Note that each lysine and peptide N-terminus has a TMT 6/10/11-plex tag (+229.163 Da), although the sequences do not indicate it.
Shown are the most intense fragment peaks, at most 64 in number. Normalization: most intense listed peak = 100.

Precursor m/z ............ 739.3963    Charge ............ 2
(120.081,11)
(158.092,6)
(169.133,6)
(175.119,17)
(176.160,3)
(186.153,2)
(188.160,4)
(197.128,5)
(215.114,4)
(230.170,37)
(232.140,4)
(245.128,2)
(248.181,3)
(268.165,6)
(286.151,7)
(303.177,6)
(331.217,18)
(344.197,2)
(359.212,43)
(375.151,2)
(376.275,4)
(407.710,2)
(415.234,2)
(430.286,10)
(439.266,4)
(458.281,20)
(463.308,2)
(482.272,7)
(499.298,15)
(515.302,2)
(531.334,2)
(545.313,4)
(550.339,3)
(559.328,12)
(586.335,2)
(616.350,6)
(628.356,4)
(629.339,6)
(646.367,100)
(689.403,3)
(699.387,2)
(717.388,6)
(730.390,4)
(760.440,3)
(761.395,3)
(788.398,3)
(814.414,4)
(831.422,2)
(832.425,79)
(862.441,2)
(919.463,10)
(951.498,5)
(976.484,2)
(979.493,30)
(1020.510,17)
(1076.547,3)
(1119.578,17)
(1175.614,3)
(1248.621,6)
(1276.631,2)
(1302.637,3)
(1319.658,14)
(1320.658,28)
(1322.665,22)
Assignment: EVTGTDFPVAGR - 99%
Modified residues: only the fixed ones | Error: +0.3 ppm | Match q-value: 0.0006 | Precursor neutral mass: 1476.778 Da | Residues whose order the peaks leave open: none
Explained peaks:
(120.081,11) <imm(F)>
(158.092,6) <y1-NH3>
(169.133,6) <PV-CO internal>
(175.119,17) <y1>
(176.160,3) <?>
(186.153,2) <?>
(188.160,4) <?>
(197.128,5) <PV internal>
(215.114,4) <y2-NH3>
(230.170,37) <intact tag>
(232.140,4) <y2>
(245.128,2) <FP internal>
(248.181,3) <?>
(268.165,6) <PVA internal>
(286.151,7) <y3-NH3>
(303.177,6) <y3>
(331.217,18) <a1>
(344.197,2) <FPV internal>
(359.212,43) <b1>
(375.151,2) <TGTD internal>
(376.275,4) <?>
(407.710,2) <?>
(415.234,2) <FPVA internal>
(430.286,10) <a2>
(439.266,4) <?>
(458.281,20) <b2>
(463.308,2) <?>
(482.272,7) <y5-NH3>
(499.298,15) <y5>
(515.302,2) <?>
(531.334,2) <a3>
(545.313,4) <?>
(550.339,3) <?>
(559.328,12) <b3>
(586.335,2) <?>
(616.350,6) <b4>
(628.356,4) <?>
(629.339,6) <y6-NH3>
(646.367,100) <y6>
(689.403,3) <?>
(699.387,2) <b5-H2O>
(717.388,6) <?>
(730.390,4) <parent-H2O²⁺>
(760.440,3) <?>
(761.395,3) <y7>
(788.398,3) <?>
(814.414,4) <b6-H2O>
(831.422,2) <?>
(832.425,79) <b6>
(862.441,2) <y8>
(919.463,10) <y9>
(951.498,5) <a7>
(976.484,2) <?>
(979.493,30) <b7>
(1020.510,17) <y10>
(1076.547,3) <b8>
(1119.578,17) <y11>
(1175.614,3) <b9>
(1248.621,6) <?>
(1276.631,2) <?>
(1302.637,3) <?>
(1319.658,14) <?>
(1320.658,28) <?>
(1322.665,22) <?>

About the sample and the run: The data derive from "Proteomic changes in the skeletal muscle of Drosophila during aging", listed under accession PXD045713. The sample derives from Drosophila melanogaster. The protease here was trypsin. Instrument and fragmentation method: Orbitrap Fusion, HCD.